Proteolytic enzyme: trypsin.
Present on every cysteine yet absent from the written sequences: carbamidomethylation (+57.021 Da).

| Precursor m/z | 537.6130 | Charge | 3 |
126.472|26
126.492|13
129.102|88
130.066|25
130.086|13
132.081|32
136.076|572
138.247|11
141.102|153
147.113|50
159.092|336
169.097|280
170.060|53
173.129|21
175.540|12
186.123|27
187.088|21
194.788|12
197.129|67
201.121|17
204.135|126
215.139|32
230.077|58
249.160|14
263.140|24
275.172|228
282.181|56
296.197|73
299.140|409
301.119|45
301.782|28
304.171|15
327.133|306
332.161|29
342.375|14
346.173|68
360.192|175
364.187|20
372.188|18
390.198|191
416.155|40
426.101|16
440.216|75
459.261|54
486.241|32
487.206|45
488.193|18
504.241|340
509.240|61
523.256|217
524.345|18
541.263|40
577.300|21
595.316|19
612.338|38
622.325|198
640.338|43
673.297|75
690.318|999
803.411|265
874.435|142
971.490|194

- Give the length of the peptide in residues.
  Peptide length = 14 residues.

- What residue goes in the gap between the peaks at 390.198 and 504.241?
  The peaks are 114.043 apart, matching asparagine (N) with residue mass 114.043.

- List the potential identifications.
  YYLTVPAIWNDAGK (near certain, 99%)

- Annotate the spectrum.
  y(1)-H2O at 129.102; y(1)-NH3 at 130.086; Y immonium at 136.076; internal PA-CO at 141.102; y(1) at 147.113; W immonium at 159.092; internal PA at 169.097; internal TV-CO at 173.129; y(2)-H2O at 186.123; y(4)-NH3++ at 187.088; internal VP at 197.129; internal TV at 201.121; y(2) at 204.135; internal LT at 215.139; internal ND at 230.077; y(3) at 275.172; internal PAI at 282.181; a(2) at 299.140; b(2) at 327.133; y(4)-H2O at 372.188; y(4) at 390.198; internal WND at 416.155; b(3) at 440.216; y(5)-NH3 at 487.206; y(5) at 504.241; b(4)-H2O at 523.256; b(4) at 541.263; y(11)-H2O++ at 577.300; a(5) at 612.338; b(5)-H2O at 622.325; b(5) at 640.338; y(6)-NH3 at 673.297; y(6) at 690.318; y(7) at 803.411; y(8) at 874.435; y(9) at 971.490

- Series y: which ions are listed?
  y1, y2, y3, y4, y5, y6, y7, y8 and y9.

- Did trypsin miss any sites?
  It has none.